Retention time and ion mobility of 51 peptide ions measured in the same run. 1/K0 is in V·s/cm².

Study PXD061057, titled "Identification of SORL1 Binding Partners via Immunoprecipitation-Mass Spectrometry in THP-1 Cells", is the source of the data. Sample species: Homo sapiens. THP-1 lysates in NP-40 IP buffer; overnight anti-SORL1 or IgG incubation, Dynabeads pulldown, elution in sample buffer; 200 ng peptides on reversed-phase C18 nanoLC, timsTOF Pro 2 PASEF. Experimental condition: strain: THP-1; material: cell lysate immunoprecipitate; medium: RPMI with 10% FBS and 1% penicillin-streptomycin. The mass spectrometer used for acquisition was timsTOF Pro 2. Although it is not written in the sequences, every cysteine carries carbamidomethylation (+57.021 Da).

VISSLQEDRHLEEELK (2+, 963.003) RT 35.3 min; 1/K0 = 1.200
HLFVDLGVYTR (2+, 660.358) RT 48.6 min; 1/K0 = 0.976
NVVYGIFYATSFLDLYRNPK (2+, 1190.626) RT 67.1 min; 1/K0 = 1.400
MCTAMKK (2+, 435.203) RT 1.1 min; 1/K0 = 0.757
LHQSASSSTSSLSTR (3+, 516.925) RT 13.8 min; 1/K0 = 0.772
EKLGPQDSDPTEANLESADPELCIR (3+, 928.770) RT 48.2 min; 1/K0 = 0.975
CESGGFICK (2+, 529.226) RT 20.7 min; 1/K0 = 0.825
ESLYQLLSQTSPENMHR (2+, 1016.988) RT 55.4 min; 1/K0 = 1.200
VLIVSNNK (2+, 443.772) RT 19.8 min; 1/K0 = 0.784
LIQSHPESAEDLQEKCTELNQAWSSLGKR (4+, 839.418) RT 46.7 min; 1/K0 = 1.035
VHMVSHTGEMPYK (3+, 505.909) RT 20.4 min; 1/K0 = 0.838
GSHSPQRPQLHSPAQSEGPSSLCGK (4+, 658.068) RT 22.7 min; 1/K0 = 0.886
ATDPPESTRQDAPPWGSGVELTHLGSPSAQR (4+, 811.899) RT 45.8 min; 1/K0 = 1.010
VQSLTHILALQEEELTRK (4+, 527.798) RT 49.9 min; 1/K0 = 0.832
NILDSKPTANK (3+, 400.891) RT 18.9 min; 1/K0 = 0.734
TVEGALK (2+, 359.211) RT 13.2 min; 1/K0 = 0.721
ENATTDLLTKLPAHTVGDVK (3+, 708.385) RT 45.7 min; 1/K0 = 0.962
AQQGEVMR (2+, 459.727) RT 10.7 min; 1/K0 = 0.789
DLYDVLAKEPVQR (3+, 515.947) RT 47.3 min; 1/K0 = 0.777
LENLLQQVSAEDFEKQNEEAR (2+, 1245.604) RT 51.9 min; 1/K0 = 1.275
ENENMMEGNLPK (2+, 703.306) RT 32.1 min; 1/K0 = 0.942
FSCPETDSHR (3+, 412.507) RT 14.5 min; 1/K0 = 0.699
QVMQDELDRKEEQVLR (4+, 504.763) RT 33.8 min; 1/K0 = 0.806
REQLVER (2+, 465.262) RT 8.9 min; 1/K0 = 0.786
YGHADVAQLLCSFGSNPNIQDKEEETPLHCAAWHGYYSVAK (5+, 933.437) RT 57.1 min; 1/K0 = 1.088
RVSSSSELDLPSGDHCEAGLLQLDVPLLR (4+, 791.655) RT 63.4 min; 1/K0 = 0.863
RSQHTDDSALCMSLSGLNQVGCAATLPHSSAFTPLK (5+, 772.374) RT 57.0 min; 1/K0 = 0.973
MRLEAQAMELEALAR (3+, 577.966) RT 52.0 min; 1/K0 = 0.849
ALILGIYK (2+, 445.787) RT 46.1 min; 1/K0 = 0.788
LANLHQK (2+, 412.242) RT 2.6 min; 1/K0 = 0.774
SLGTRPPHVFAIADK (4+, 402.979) RT 33.3 min; 1/K0 = 0.775
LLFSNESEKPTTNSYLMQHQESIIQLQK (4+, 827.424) RT 51.2 min; 1/K0 = 1.014
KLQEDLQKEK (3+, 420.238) RT 11.8 min; 1/K0 = 0.715
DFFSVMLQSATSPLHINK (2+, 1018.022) RT 67.3 min; 1/K0 = 1.258
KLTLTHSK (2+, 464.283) RT 1.2 min; 1/K0 = 0.792
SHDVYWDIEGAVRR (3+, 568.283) RT 39.9 min; 1/K0 = 0.845
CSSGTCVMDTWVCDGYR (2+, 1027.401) RT 48.5 min; 1/K0 = 1.134
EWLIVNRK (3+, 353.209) RT 30.8 min; 1/K0 = 0.695
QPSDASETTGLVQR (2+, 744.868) RT 25.4 min; 1/K0 = 0.965
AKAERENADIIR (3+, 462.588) RT 13.2 min; 1/K0 = 0.772
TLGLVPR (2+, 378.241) RT 29.5 min; 1/K0 = 0.739
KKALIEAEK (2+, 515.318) RT 2.9 min; 1/K0 = 0.818
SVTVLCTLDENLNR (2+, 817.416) RT 51.3 min; 1/K0 = 1.033
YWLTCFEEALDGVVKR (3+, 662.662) RT 66.4 min; 1/K0 = 0.916
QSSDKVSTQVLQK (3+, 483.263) RT 18.8 min; 1/K0 = 0.798
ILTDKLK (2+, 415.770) RT 19.6 min; 1/K0 = 0.781
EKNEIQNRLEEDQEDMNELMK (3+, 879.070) RT 47.1 min; 1/K0 = 0.951
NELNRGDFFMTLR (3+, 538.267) RT 48.1 min; 1/K0 = 0.779
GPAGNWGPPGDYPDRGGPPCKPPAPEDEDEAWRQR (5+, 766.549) RT 40.8 min; 1/K0 = 0.969
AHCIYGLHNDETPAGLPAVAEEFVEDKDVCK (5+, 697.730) RT 54.8 min; 1/K0 = 0.970
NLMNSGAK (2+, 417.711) RT 11.7 min; 1/K0 = 0.759